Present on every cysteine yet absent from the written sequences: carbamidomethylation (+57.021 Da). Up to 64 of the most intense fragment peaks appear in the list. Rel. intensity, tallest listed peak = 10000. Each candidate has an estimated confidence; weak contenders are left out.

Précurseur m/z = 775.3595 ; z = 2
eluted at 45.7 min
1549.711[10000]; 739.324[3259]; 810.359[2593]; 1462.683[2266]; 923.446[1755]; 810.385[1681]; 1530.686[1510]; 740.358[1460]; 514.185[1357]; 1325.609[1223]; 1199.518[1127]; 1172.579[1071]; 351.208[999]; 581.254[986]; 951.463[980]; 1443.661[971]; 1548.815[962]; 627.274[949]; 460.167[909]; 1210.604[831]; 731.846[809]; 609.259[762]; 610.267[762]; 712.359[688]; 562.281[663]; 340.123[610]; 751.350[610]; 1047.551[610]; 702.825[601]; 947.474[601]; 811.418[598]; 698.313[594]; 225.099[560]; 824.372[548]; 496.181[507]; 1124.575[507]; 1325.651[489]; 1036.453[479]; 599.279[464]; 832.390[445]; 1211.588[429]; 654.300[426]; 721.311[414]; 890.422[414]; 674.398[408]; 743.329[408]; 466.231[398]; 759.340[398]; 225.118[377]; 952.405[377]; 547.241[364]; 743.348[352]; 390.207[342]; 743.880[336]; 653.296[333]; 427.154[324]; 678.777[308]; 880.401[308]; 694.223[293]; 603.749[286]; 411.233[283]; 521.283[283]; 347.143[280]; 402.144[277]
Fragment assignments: 351.21 is y3; 466.23 is y4; 581.25 is y5; 739.32 is y7; 810.36 is y8; 923.45 is y9; 562.28 is y11^2+; 1210.60 is y12; 1325.61 is y13; 1462.68 is y14; 731.85 is y14^2+; 225.10 is b2; 340.12 is b3; 427.15 is b4; 514.19 is b5; 627.27 is b6; 740.36 is b7; 1199.52 is b12; 721.31 is y7-H2O; 654.30 is y13-H2O^2+; 496.18 is b5-H2O; 609.26 is b6-H2O; 880.40 is b9-H2O; 951.46 is b10-H2O; 599.28 is a6; 712.36 is a7; 1549.71 is precursor
What it could be:
1. SHDSSLLASADDFGK: 0.99
Modified residues: none; Calculated mass: 1548.7056 Da; Error: -0.8 ppm; Share of listed intensity explained: 64%; Backbone bonds with an ion: 11 of 14; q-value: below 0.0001; Precursor neutral mass: 1548.704 Da; Order not fixed by the main ion series: S9-A10, F13-K15

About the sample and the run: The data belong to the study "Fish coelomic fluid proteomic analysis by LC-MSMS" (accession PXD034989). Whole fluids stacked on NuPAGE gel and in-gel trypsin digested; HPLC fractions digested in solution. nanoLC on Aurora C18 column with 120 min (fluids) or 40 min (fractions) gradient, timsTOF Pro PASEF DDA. The protease used was trypsin. The instrument in this experiment was timsTOF Pro.